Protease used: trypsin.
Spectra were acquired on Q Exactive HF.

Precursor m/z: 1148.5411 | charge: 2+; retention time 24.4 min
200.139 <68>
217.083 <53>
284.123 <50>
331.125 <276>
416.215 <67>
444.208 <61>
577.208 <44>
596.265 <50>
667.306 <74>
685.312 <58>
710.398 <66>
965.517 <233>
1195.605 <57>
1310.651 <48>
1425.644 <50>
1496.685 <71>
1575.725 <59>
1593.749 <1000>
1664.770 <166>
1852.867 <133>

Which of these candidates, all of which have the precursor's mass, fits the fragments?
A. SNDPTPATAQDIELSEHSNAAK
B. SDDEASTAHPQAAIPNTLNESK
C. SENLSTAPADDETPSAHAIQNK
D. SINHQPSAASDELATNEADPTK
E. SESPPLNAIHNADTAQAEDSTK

C. Compare the matched b and y ions: 0 for A, 0 for B, 12 for C, 0 for D and 1 for E.

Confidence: 99%
Marked peaks:
710.398  y6
965.517  y9
1195.605  y11
1310.651  y12
1425.644  y13
1496.685  y14
1593.749  y15
1664.770  y16
1852.867  y18
217.083  b2
331.125  b3
444.208  b4
1575.725  y15-H2O
685.312  b7-H2O
416.215  a4
284.123  int PAD